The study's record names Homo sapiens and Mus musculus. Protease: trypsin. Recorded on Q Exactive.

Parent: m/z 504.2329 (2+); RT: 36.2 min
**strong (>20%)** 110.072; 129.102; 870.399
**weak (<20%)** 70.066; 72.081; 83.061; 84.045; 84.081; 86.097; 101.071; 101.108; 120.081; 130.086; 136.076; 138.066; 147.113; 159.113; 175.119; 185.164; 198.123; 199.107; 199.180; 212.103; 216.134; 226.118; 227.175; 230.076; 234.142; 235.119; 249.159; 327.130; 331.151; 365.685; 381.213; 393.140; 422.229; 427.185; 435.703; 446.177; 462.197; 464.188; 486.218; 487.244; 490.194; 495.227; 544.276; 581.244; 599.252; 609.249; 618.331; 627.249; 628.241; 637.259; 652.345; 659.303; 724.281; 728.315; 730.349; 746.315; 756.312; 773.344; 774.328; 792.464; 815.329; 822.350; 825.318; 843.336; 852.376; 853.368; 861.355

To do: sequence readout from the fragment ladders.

The 2+ precursor at m/z 504.2329 corresponds to a neutral mass of 1006.451 Da.

y-ion ladder, read starting at the C-terminus, from H2O plus a proton (19.018):
y1 147.113: +128.095 = K
y2 234.142: +87.029 = S
y3 381.213: +147.071 = F
y4 544.276: +163.063 = Y
y5 659.303: +115.027 = D
y6 773.344: +114.041 = N
y7 870.399: +97.055 = P
Final y -> MH+: 137.06 = H

Reading the b ions from the N-terminus, with a proton (1.007) as the start:
b2 235.119: +234.112 = a gap, perhaps A + Y, or F + S, or H + P
b4 464.188: +229.069 = a gap, perhaps D + N
b5 627.249: +163.061 = Y
b6 774.328: +147.079 = F
b7 861.355: +87.027 = S
Last b ion to whole peptide (MH+, less water): 128.09 = K

This spectrum was matched to HPNDYFSK, which has a computed mass of 1006.451 Da.

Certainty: 99%
Fragment annotation:
  70.07 imm. P
  84.08 imm. K-NH3
  101.11 imm. K
  110.07 imm. H
  120.08 imm. F
  129.10 y1-H2O
  130.09 y1-NH3
  136.08 imm. Y
  147.11 y1
  212.10 internal PN
  216.13 y2-H2O
  230.08 internal ND
  234.14 y2
  235.12 b2
  327.13 internal PND
  331.15 b3-H2O
  381.21 y3
  393.14 internal NDY
  427.19 y7-NH3++
  435.70 y7++
  446.18 b4-H2O
  464.19 b4
  490.19 internal PNDY
  495.23 precursor-H2O++
  544.28 y4
  627.25 b5
  637.26 internal PNDYF
  659.30 y5
  756.31 b6-H2O
  773.34 y6
  774.33 b6
  843.34 b7-H2O
  853.37 y7-NH3
  861.36 b7
  870.40 y7